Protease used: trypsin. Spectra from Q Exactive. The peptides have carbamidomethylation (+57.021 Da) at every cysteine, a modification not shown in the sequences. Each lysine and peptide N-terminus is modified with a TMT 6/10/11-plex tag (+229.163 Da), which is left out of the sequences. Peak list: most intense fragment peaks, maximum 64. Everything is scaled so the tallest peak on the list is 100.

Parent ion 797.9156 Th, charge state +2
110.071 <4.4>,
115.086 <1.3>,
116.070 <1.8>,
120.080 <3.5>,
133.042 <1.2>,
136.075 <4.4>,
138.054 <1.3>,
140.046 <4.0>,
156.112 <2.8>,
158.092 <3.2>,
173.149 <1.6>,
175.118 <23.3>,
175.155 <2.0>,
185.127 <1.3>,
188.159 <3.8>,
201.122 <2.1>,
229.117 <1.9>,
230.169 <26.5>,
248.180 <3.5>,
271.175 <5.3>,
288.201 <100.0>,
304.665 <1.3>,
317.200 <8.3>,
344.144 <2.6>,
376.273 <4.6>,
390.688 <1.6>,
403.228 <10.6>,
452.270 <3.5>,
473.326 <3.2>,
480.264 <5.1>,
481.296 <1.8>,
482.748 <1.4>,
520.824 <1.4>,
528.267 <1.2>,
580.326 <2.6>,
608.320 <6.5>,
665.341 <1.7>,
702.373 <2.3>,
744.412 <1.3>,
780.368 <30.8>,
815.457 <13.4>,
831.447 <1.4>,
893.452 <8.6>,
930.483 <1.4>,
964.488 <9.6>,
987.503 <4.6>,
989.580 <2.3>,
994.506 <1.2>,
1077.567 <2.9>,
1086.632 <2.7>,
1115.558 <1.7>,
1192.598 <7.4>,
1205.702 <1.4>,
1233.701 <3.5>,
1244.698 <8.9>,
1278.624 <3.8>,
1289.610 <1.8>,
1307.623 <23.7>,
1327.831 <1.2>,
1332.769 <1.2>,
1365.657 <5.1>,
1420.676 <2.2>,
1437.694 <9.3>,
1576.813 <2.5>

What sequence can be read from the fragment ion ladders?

Precursor m/z 797.9156 at 2+ works out to 1593.817 Da neutral mass.

y ladder as read from the C-terminus, with water plus a proton (19.018) as the base:
y1 175.118: +156.100 = R
y2 288.201: +113.083 = L/I
y3 403.228: +115.027 = D
y? 702.373: +299.145 = a mass that would fit L/I + W
y? 815.457: +113.084 = L/I
y? 930.483: +115.026 = D
y? 987.503: +57.020 = G
y? 1115.558: +128.055 = Q
y? 1278.624: +163.066 = Y
From the final y ion to the whole peptide (MH+): 316.20 = S with the terminal +229.16

Stepping through the b ions from the N-terminus, beginning from a proton (1.007):
b1 317.200: +316.193 = S with the terminal +229.16
b2 480.264: +163.064 = Y
b3 608.320: +128.056 = Q
b4 665.341: +57.021 = G
b5 780.368: +115.027 = D
b6 893.452: +113.084 = L/I
b7 964.488: +71.036 = A
b8 1077.567: +113.079 = L/I
b9 1192.598: +115.031 = D
b10 1307.623: +115.025 = D
Going from the last b ion to the whole peptide (MH+ minus water): 269.19 = a mass that would fit L/I + R

The sequence assigned to this spectrum is SYQGDIALDDIR, and its computed mass is 1593.820 Da. Telling L from I takes more than these masses.

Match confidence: almost certain, 99%
Interpreted peaks:
288.201,y(2)+
780.368,b(5)+
230.169,intact tag
1307.623,b(10)+
175.118,y(1)+
815.457,y(7)+
403.228,y(3)+
964.488,b(7)+
893.452,b(6)+
317.200,b(1)+
1192.598,b(9)+
608.320,b(3)+
271.175,y(2)-NH3+
480.264,b(2)+
987.503,y(9)+
136.075,immonium Y
1278.624,y(11)+
452.270,a(2)+
158.092,y(1)-NH3+
1077.567,b(8)+
344.144,internal-LDD
580.326,a(3)+
702.373,y(6)+
201.122,internal-DI-CO
229.117,internal-DI
1289.610,b(10)-H2O+
1115.558,y(10)+
665.341,b(4)+
930.483,y(8)+
185.127,internal-IA